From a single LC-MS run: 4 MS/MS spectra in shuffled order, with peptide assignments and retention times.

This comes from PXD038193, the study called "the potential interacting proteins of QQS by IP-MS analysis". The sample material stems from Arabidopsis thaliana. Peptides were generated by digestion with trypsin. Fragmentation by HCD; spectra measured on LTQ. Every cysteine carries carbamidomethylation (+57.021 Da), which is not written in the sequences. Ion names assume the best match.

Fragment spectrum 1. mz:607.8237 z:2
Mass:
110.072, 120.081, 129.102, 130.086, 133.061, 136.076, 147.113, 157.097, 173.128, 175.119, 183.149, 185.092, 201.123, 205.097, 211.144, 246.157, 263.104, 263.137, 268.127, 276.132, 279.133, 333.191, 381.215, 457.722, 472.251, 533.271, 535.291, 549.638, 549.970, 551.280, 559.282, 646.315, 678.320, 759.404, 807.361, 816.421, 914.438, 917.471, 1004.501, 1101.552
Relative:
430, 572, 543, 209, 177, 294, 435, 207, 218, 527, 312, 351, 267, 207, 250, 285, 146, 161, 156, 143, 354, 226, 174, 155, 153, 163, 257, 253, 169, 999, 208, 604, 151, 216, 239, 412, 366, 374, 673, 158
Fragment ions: 175.119 y1, 246.157 y2, 472.251 y4, 559.282 y5, 646.315 y6, 759.404 y7, 816.421 y8, 917.471 y9, 1004.501 y10, 1101.552 y11, 551.280 y11^2+, 211.144 b2, 381.215 b4-H2O, 183.149 a2, 157.097 PS-CO internal, 173.128 LS-CO internal, 185.092 PS internal, 201.123 LS internal
Proposed peptide: IPSTGLSSPEAR (high)
tR = 17.6 min

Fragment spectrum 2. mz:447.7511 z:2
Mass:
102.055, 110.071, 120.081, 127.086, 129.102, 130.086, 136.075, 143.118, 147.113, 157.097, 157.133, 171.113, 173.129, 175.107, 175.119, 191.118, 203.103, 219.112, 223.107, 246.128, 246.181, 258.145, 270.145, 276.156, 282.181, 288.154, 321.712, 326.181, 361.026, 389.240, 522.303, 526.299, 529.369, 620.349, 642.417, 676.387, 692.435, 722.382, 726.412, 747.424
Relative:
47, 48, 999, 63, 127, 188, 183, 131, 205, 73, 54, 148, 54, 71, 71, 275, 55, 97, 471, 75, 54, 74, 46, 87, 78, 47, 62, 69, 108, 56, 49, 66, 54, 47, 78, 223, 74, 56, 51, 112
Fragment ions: 147.113 y1, 276.156 y2, 389.240 y3, 676.387 y6, 747.424 y7, 219.112 b2, 129.102 y1-H2O, 130.086 y1-NH3, 258.145 y2-H2O, 191.118 a2, 270.145 SSL-H2O internal, 288.154 SSL internal, 102.055 imm. E, 120.081 imm. F
Proposed peptide: FASSLLEK (high)
tR = 23.6 min

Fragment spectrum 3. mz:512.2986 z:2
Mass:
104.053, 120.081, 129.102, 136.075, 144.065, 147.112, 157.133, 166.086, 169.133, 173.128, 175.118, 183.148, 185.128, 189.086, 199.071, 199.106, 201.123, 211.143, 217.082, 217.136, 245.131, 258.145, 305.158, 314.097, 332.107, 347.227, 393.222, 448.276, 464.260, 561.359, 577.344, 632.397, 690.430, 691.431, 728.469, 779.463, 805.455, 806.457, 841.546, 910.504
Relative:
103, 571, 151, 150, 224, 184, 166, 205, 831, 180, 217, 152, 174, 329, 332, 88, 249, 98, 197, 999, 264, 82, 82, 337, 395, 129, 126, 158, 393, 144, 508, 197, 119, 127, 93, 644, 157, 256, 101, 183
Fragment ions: 147.112 y1, 347.227 y3, 448.276 y4, 561.359 y5, 632.397 y6, 779.463 y7, 910.504 y8, 245.131 b2, 129.102 y1-H2O, 217.136 a2, 104.053 imm. M, 120.081 imm. F
Proposed peptide: IMFALTSIK (high)
tR = 47.0 min

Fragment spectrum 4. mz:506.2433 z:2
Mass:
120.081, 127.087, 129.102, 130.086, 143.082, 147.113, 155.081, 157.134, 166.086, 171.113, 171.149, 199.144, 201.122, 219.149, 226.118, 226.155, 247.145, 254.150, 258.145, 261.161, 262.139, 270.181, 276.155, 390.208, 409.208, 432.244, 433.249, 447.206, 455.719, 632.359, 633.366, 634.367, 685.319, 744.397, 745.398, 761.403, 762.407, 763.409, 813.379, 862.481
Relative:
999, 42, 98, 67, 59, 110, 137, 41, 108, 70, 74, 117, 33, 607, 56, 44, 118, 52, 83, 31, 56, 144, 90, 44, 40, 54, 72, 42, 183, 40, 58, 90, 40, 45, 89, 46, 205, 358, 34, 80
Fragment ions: 147.113 y1, 262.139 y2, 409.208 y3, 685.319 y5, 813.379 y6, 455.719 y7^2+, 129.102 y1-H2O, 130.086 y1-NH3, 447.206 y7-NH3^2+, 171.113 a2, 120.081 imm. F
Proposed peptide: TPQEFFDK (fairly high)
tR = 22.3 min